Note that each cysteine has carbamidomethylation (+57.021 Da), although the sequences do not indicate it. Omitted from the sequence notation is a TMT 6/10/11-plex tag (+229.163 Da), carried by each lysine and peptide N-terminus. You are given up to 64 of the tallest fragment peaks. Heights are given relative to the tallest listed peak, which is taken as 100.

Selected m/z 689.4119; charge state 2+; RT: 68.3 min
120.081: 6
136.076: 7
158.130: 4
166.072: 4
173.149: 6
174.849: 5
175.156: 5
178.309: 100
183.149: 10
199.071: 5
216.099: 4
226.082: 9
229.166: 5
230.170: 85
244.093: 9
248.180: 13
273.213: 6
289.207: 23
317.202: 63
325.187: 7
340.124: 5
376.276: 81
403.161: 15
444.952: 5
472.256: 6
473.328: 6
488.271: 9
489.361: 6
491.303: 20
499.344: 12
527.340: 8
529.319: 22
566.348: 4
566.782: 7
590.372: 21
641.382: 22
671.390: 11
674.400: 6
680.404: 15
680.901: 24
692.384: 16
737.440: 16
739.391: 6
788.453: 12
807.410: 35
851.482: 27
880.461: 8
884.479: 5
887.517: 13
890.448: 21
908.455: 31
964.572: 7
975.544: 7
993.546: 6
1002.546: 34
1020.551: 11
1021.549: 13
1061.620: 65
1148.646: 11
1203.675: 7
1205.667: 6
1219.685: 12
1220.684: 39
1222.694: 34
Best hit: SPINFVDK 0.99
Modifications: only the fixed ones | Elemental formula: C58[13C]8H106N12[15N]2O17 | Monoisotopic mass: 1376.8069 Da | Precursor mass error: +1.7 ppm | Explained intensity: 51% | Bonds covered: 7 of 7 | Stretches of unproven order: none
Fragment annotation:
cleaved tag	230.17
y1	376.28
y7	1061.62
b1	317.20
b7	1002.55
y5	851.48
precursor-NH3 2+	680.90
a1	289.21
b4	641.38
y3	590.37
y2	491.30
y4	737.44
precursor-H2O 2+	680.40
b6	887.52
a3	499.34
b5	788.45
b3	527.34
internal PIN	325.19
y6	964.57
imm F	120.08
internal PINF	472.26

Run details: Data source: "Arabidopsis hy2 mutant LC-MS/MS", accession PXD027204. Sampled organism(s): Arabidopsis thaliana. Conditions of this sample: strain: Col-4; material: seedlings; genotype: wild type; medium: half-strength Murashige and Skoog, 1% sucrose, agar; fraction: 5. The digesting enzyme was trypsin. The mass spectrometer used was Orbitrap Fusion Lumos, with HCD as the fragmentation method.